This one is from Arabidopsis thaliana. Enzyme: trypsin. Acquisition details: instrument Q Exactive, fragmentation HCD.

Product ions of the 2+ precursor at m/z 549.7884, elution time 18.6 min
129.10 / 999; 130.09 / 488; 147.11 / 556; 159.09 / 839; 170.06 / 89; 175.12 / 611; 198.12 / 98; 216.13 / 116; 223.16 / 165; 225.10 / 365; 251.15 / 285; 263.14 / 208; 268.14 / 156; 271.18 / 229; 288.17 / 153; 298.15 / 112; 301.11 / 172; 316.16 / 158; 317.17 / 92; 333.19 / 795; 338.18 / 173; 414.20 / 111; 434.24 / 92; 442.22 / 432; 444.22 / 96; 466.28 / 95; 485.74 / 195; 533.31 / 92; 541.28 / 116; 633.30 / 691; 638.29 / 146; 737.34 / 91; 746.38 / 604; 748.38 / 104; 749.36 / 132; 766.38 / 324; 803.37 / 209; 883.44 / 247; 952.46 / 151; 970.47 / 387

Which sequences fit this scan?
KSHLGNEWK [99%]

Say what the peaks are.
{"129.10": "y1-H2O", "130.09": "y1-NH3", "147.11": "y1", "159.09": "imm W", "198.12": "b2-H2O", "216.13": "b2", "223.16": "int HL-CO", "225.10": "int SH", "251.15": "int HL", "301.11": "int GNE", "316.16": "y2-NH3", "333.19": "y2", "338.18": "int SHL", "414.20": "int LGNE", "442.22": "y7++", "444.22": "y3-H2O", "466.28": "b4", "485.74": "y8++", "633.30": "y5", "746.38": "y6", "748.38": "b7-H2O", "749.36": "b7-NH3", "766.38": "b7", "883.44": "y7", "952.46": "b8", "970.47": "y8"}

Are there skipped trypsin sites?
Uncut after K1; total 1.

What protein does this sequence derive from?
Small ribosomal subunit protein uS12y (RPS23B, P49201), residues 29 to 37.

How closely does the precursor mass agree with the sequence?
By calculation the m/z is 549.7882, which means an error of +0.4 ppm.